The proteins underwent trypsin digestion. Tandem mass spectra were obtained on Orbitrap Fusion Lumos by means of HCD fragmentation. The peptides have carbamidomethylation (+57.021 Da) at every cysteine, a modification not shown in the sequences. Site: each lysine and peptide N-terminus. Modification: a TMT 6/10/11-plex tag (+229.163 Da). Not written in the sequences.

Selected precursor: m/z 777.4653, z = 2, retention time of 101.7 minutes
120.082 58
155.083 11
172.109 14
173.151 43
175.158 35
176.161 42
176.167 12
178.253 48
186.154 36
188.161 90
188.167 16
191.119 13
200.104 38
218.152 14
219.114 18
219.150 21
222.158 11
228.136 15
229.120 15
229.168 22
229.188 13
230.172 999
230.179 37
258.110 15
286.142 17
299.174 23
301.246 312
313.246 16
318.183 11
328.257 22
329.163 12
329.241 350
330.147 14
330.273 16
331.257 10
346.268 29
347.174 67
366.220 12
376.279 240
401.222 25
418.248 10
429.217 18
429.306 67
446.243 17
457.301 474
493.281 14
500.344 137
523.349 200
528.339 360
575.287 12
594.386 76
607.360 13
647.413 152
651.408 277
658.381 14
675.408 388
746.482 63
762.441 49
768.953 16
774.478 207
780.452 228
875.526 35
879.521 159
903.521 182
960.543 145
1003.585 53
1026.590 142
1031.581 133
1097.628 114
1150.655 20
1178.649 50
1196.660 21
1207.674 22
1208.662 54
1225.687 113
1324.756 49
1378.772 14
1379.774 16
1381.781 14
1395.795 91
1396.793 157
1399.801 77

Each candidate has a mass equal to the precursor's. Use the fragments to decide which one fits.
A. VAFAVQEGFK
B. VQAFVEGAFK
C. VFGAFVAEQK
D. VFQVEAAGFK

Select B (VQAFVEGAFK). b and y ions matched: 6 for A, 18 for B, 4 for C and 8 for D.

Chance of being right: 99%
Peak labels: 376.279 [y1], 523.349 [y2], 594.386 [y3], 651.408 [y4], 780.452 [y5], 879.521 [y6], 1026.590 [y7], 1097.628 [y8], 1225.687 [y9], 329.241 [b1], 457.301 [b2], 528.339 [b3], 675.408 [b4], 774.478 [b5], 903.521 [b6], 960.543 [b7], 1031.581 [b8], 1178.649 [b9], 762.441 [y5-H2O], 1207.674 [y9-H2O], 1208.662 [y9-NH3], 658.381 [b4-NH3], 301.246 [a1], 429.306 [a2], 500.344 [a3], 647.413 [a4], 746.482 [a5], 875.526 [a6], 1003.585 [a8], 1150.655 [a9], 768.953 [parent-NH3++], 172.109 [int(QA-CO)], 191.119 [int(AF-CO)], 200.104 [int(QA)], 219.114 [int(AF)], 229.120 [int(VE)], 258.110 [int(EGA)], 286.142 [int(VEG)], 318.183 [int(AFV)], 347.174 [int(QAF)], 446.243 [int(QAFV)], 120.082 [immonium F], 230.172 [intact tag]